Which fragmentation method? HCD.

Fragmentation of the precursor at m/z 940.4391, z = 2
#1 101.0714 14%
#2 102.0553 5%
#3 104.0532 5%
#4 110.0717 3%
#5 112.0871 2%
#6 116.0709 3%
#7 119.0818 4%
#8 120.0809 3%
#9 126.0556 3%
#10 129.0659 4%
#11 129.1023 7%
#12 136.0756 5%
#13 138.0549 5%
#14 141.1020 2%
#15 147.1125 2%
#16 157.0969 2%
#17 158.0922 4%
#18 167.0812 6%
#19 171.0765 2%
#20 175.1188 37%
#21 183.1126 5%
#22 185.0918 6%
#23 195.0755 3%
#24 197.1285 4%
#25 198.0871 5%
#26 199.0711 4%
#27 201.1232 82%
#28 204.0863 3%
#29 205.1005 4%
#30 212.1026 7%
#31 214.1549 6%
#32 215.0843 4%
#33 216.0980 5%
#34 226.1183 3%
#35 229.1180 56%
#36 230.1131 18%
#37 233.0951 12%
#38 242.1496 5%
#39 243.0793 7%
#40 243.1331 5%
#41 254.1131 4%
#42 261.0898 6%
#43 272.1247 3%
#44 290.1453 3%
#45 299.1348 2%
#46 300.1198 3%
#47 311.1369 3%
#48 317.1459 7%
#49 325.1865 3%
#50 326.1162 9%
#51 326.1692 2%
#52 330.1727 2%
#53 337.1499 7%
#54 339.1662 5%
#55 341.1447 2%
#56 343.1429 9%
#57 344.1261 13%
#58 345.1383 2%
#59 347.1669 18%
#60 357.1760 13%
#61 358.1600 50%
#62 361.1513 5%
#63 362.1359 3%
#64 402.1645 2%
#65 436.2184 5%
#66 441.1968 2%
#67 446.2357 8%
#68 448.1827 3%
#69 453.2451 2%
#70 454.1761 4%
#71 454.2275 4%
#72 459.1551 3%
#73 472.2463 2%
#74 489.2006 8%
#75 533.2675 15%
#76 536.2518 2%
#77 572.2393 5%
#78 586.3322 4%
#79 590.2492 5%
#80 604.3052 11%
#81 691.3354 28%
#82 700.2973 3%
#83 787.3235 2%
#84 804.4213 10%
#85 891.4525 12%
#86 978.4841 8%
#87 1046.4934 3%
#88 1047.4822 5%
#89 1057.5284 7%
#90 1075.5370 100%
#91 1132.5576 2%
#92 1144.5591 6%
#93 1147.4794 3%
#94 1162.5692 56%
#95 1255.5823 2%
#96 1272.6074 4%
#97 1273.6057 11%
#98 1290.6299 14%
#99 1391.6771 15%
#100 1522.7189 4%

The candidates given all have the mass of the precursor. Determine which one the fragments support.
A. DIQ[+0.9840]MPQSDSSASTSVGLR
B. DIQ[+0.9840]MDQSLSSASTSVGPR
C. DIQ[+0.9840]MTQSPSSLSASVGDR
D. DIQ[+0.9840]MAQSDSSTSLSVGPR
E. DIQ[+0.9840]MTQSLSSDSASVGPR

Pick C, DIQ[+0.9840]MTQSPSSLSASVGDR. b and y ion matches: 6 for A, 6 for B, 19 for C, 6 for D and 11 for E.

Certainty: 0.99
Ion assignments:
1075.5370: y11
201.1232: a2
229.1180: b2
1162.5692: y12
358.1600: b3
175.1188: y1
691.3354: y7
347.1669: y3
230.1131: int. TQ
1391.6771: y14
533.2675: y5
101.0714: imm Q
1290.6299: y13
344.1261: int. Q[+0.9840]MT-H2O
233.0951: int. MT
891.4525: y9
604.3052: y6
1273.6057: y13-NH3
804.4213: y8
343.1429: int. MTQ-H2O
446.2357: y4
978.4841: y10
489.2006: b4
212.1026: int. TQ-H2O
317.1459: int. TQS
129.1023: int. VG-CO
1057.5284: y11-H2O
185.0918: int. SP
167.0812: int. SP-H2O
261.0898: int. Q[+0.9840]M
1144.5591: y12-H2O
104.0532: imm M
572.2393: b5-H2O
590.2492: b5
216.0980: int. QS
243.1331: int. IQ[+0.9840]
361.1513: int. MTQ
198.0871: int. QS-H2O
1272.6074: y13-H2O
215.0843: int. MT-H2O
254.1131: int. SPS-H2O
158.0922: y1-NH3
1522.7189: y15
205.1005: int. MT-CO
448.1827: int. MTQS
290.1453: y2
272.1247: int. SPS
362.1359: int. Q[+0.9840]MT
700.2973: b6-H2O
299.1348: int. TQS-H2O
157.0969: int. VG
112.0871: imm R-NH3
787.3235: b7-H2O